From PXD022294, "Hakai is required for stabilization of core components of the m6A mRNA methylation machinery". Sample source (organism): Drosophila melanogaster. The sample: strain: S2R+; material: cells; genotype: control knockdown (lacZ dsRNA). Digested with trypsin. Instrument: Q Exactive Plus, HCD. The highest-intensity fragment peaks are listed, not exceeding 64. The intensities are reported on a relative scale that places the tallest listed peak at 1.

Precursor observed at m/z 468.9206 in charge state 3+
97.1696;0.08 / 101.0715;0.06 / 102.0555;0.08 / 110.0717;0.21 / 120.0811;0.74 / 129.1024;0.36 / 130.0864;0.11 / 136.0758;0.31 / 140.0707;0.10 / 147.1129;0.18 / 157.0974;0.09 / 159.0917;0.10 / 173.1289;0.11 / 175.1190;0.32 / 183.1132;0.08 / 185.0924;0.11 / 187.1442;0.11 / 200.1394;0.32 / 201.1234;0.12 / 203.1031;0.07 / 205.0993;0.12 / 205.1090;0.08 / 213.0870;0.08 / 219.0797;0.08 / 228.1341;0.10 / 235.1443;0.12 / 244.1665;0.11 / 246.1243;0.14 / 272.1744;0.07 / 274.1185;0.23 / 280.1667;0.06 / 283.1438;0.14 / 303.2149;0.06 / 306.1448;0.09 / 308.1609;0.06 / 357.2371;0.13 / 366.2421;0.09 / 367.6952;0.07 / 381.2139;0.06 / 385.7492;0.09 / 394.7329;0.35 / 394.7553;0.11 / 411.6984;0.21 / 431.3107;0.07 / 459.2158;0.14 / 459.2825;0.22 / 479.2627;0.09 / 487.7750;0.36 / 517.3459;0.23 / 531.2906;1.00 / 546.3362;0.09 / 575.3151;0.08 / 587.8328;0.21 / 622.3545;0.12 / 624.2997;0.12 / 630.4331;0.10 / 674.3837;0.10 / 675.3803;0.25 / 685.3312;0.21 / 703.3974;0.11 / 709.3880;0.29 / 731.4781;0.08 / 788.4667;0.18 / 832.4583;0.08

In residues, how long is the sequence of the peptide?
11 amino acid residues.

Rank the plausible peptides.
ETISWIEDKKR - very strong

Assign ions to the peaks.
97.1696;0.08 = unknown / 101.0715;0.06 = unknown / 102.0555;0.08 = a1 / 110.0717;0.21 = unknown / 120.0811;0.74 = unknown / 129.1024;0.36 = unknown / 130.0864;0.11 = unknown / 136.0758;0.31 = unknown / 140.0707;0.10 = unknown / 147.1129;0.18 = unknown / 157.0974;0.09 = unknown / 159.0917;0.10 = W immonium / 173.1289;0.11 = unknown / 175.1190;0.32 = y1 / 183.1132;0.08 = unknown / 185.0924;0.11 = unknown / 187.1442;0.11 = unknown / 200.1394;0.32 = unknown / 201.1234;0.12 = unknown / 203.1031;0.07 = a2 / 205.0993;0.12 = unknown / 205.1090;0.08 = unknown / 213.0870;0.08 = b2-H2O / 219.0797;0.08 = unknown / 228.1341;0.10 = unknown / 235.1443;0.12 = unknown / 244.1665;0.11 = unknown / 246.1243;0.14 = unknown / 272.1744;0.07 = unknown / 274.1185;0.23 = unknown / 280.1667;0.06 = unknown / 283.1438;0.14 = unknown / 303.2149;0.06 = y2 / 306.1448;0.09 = unknown / 308.1609;0.06 = unknown / 357.2371;0.13 = unknown / 366.2421;0.09 = unknown / 367.6952;0.07 = unknown / 381.2139;0.06 = unknown / 385.7492;0.09 = unknown / 394.7329;0.35 = y6 2+ / 394.7553;0.11 = unknown / 411.6984;0.21 = unknown / 431.3107;0.07 = y3 / 459.2158;0.14 = unknown / 459.2825;0.22 = unknown / 479.2627;0.09 = y7-NH3 2+ / 487.7750;0.36 = y7 2+ / 517.3459;0.23 = unknown / 531.2906;1.00 = y8 2+ / 546.3362;0.09 = y4 / 575.3151;0.08 = unknown / 587.8328;0.21 = y9 2+ / 622.3545;0.12 = unknown / 624.2997;0.12 = unknown / 630.4331;0.10 = unknown / 674.3837;0.10 = unknown / 675.3803;0.25 = y5 / 685.3312;0.21 = unknown / 703.3974;0.11 = unknown / 709.3880;0.29 = unknown / 731.4781;0.08 = unknown / 788.4667;0.18 = y6 / 832.4583;0.08 = unknown

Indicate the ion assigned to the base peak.
The peak at m/z 531.2906 belongs to y8 2+, i.e. the last 8 residues (SWIEDKKR), charge 2+.

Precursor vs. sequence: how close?
Expected m/z 468.9209; deviation -0.6 ppm.

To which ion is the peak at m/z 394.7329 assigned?
At m/z 394.7329 the ion is y6 2+, which denotes the last 6 residues (IEDKKR), charge 2+.